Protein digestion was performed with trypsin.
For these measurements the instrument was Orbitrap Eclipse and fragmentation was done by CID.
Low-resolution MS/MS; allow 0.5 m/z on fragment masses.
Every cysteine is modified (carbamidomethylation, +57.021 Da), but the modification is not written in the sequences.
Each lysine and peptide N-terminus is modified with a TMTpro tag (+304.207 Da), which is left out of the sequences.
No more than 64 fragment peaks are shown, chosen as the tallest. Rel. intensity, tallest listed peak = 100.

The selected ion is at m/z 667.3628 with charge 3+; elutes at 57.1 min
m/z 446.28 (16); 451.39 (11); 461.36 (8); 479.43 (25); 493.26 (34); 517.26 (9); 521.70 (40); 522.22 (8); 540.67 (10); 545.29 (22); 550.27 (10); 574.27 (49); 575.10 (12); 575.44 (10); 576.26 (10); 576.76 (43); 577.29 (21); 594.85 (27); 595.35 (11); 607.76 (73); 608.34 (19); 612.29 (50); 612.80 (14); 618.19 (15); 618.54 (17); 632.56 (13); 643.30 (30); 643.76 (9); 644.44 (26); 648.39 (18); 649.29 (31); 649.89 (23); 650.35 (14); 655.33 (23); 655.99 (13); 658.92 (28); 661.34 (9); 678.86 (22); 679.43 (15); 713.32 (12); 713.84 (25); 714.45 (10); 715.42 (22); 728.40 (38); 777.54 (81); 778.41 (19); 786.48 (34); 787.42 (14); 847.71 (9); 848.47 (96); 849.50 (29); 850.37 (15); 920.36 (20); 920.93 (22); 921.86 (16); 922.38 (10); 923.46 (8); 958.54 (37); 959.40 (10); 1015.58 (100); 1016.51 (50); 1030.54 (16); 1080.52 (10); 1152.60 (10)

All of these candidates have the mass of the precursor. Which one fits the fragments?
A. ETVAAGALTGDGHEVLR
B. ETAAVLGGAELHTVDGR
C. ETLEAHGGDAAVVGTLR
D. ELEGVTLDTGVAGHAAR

Final answer: C, ETLEAHGGDAAVVGTLR. The number of matched b and y ions is 2 for A, 3 for B, 22 for C and 0 for D.

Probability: 0.99
What each peak is:
- 446.28: y4
- 451.39: y9++
- 493.26: b6++
- 521.70: b7++
- 545.29: y5
- 550.27: b8++
- 576.76: y12++
- 607.76: b9++
- 612.29: y13++
- 643.30: b10++
- 644.44: y6
- 648.39: b3
- 678.86: b11++
- 715.42: y7
- 728.40: b12++
- 777.54: b4
- 778.41: b4 isotope
- 786.48: y8
- 787.42: y8 isotope
- 848.47: b5
- 849.50: b5 isotope
- 958.54: y10
- 959.40: y10 isotope
- 1015.58: y11
- 1016.51: y11 isotope
- 1152.60: y12